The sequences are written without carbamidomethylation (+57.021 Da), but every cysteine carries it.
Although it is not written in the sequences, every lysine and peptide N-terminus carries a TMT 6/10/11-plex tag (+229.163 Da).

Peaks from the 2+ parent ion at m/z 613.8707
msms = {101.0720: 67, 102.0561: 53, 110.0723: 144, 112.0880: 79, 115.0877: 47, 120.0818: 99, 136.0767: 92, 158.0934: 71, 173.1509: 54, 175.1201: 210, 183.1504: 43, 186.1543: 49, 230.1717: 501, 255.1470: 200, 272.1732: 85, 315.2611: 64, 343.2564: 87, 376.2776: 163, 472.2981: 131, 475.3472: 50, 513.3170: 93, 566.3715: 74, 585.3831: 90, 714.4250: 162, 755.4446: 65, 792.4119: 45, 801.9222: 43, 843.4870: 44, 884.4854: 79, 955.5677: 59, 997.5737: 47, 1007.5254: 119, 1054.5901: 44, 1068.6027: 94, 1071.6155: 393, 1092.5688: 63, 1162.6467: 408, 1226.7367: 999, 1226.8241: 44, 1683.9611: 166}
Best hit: LELQ[Deamidated]QLPR (0.99)
Elemental formula: C52[13C]4H96N13[15N]O16; Calculated monoisotopic mass: 1225.7233 Da; Intensity explained: 57%; Cleavages seen: 6 of 7; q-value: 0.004; Protein: Small ribosomal subunit protein uS14 (rpsN, Q0K632); Location: 46-53; Species: Cupriavidus necator; Precursor neutral mass: 1225.727 Da; Order not fixed by the main ion series: Q5-L6
Fragment assignments: Q immonium (101.0720), E immonium (102.0561), R-NH3 immonium (112.0880), y1-NH3 (158.0934), y1 (175.1201), whole tag (230.1717), y2-NH3 (255.1470), y2 (272.1732), a1 (315.2611), b1 (343.2564), b2 (472.2981), y4 (513.3170), b3 (585.3831), b4 (714.4250), y6 (755.4446), y7 (884.4854), b6 (955.5677), parent (1226.7367)

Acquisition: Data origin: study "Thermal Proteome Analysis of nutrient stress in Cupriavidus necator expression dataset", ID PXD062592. Derived from Cupriavidus necator H16. Conditions of this sample: strain: H16; material: cells. Protease used: trypsin. Which instrument? Q Exactive. Fragment peaks have been charge-reduced to 1+ wherever their charge could be determined.